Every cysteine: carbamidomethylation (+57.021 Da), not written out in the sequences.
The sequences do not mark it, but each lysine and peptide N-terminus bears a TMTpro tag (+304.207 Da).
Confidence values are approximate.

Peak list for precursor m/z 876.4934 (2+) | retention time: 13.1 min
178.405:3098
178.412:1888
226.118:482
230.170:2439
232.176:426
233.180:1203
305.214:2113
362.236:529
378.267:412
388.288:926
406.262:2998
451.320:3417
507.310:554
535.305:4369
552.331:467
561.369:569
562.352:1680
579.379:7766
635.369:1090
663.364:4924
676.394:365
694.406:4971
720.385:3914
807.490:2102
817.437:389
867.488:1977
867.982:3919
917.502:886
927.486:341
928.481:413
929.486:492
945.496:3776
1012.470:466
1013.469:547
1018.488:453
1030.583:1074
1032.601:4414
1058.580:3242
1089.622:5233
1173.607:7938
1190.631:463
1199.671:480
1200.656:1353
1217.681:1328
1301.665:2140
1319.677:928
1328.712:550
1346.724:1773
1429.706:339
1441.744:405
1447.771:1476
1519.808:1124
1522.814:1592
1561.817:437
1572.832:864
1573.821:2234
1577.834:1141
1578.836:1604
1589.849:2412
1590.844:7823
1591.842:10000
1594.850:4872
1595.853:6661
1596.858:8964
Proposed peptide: TEQGPQIDQK
Est. probability: 0.99
Competing matches: none in contention
PTMs: only the fixed ones
Formula: C63[13C]14H128N16[15N]4O25
Precursor mass error: +0.7 ppm
Cleavages seen: 9 of 9
Taxon: Homo sapiens
Stretches of unproven order: none
Identified fragments:
178.405:3098 [unknown]
178.412:1888 [unknown]
226.118:482 [internal PQ]
230.170:2439 [unknown]
232.176:426 [unknown]
233.180:1203 [unknown]
305.214:2113 [intact tag]
362.236:529 [unknown]
378.267:412 [a1]
388.288:926 [unknown]
406.262:2998 [b1]
451.320:3417 [y1]
507.310:554 [a2]
535.305:4369 [b2]
552.331:467 [unknown]
561.369:569 [y2-H2O]
562.352:1680 [y2-NH3]
579.379:7766 [y2]
635.369:1090 [a3]
663.364:4924 [b3]
676.394:365 [y3-H2O]
694.406:4971 [y3]
720.385:3914 [b4]
807.490:2102 [y4]
817.437:389 [b5]
867.488:1977 [prec-H2O(2+)]
867.982:3919 [prec-NH3(2+)]
917.502:886 [a6]
927.486:341 [b6-H2O]
928.481:413 [unknown]
929.486:492 [unknown]
945.496:3776 [b6]
1012.470:466 [unknown]
1013.469:547 [unknown]
1018.488:453 [unknown]
1030.583:1074 [a7]
1032.601:4414 [y6]
1058.580:3242 [b7]
1089.622:5233 [y7]
1173.607:7938 [b8]
1190.631:463 [unknown]
1199.671:480 [y8-H2O]
1200.656:1353 [y8-NH3]
1217.681:1328 [y8]
1301.665:2140 [b9]
1319.677:928 [unknown]
1328.712:550 [y9-H2O]
1346.724:1773 [y9]
1429.706:339 [unknown]
1441.744:405 [unknown]
1447.771:1476 [unknown]
1519.808:1124 [unknown]
1522.814:1592 [unknown]
1561.817:437 [unknown]
1572.832:864 [unknown]
1573.821:2234 [unknown]
1577.834:1141 [unknown]
1578.836:1604 [unknown]
1589.849:2412 [unknown]
1590.844:7823 [unknown]
1591.842:10000 [unknown]
1594.850:4872 [unknown]
1595.853:6661 [unknown]
1596.858:8964 [unknown]

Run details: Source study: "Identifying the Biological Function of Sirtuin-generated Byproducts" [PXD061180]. The analysed material came from Homo sapiens. Sample details: strain: HCT116; material: cell lysate; extract: soluble fraction after 48-58 °C heat gradient; multiplexed treatments: water control, O-acetyl-ADP-ribose, ADP-ribose, nicotinamide, NAD, AMP (1 mM each). Digestion protease: trypsin. Precursors were fragmented using HCD; instrument: Orbitrap Fusion Lumos.